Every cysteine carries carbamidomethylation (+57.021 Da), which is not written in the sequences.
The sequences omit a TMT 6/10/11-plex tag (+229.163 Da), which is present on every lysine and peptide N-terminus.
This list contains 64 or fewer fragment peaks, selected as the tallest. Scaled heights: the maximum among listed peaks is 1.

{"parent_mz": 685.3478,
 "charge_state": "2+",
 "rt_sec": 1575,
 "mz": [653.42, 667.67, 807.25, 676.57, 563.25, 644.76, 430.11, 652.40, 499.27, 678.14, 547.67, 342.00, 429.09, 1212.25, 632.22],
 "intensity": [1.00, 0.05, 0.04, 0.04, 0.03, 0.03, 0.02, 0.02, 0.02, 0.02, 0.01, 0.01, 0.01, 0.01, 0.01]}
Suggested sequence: AM[+15.9949]DEMNGK
Estimated confidence: fairly confident
Elemental formula: C50[13C]8H98N12[15N]2O19S2
Monoisotopic mass: 1368.6783 Da
Mass error: +2.0 ppm
Bond coverage: 1 of 7
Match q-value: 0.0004
Source protein: Heterogeneous nuclear ribonucleoprotein R (HNRNPR, O43390)
Protein's organism: Homo sapiens
Neutral mass: 1368.681 Da
Order not fixed by the main ion series: A1-D3, E4-K8
Peak assignments:
430.11,b2-H2O
563.25,b3
807.25,y5

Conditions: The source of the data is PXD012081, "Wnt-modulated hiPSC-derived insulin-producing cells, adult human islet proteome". Taxon: Homo sapiens. Cells and islets lysed, FASP digestion, TMT 11-plex labelling, offline basic pH reversed-phase fractionation into 12 fractions; nanoLC (Accucore C18, 2.5 h gradient) on Orbitrap Fusion with multi-notch SPS-MS3 quantification. Recorded for this sample: run type: fraction series; material: hiPSC-derived pancreatic endocrine cells and adult pancreatic islets (mixed in TMT pool); extract: basic pH reversed-phase peptide fraction. For digestion, trypsin was used. Measured on Orbitrap Fusion (CID). Fragments were measured at unit resolution, so match them within 0.5 m/z.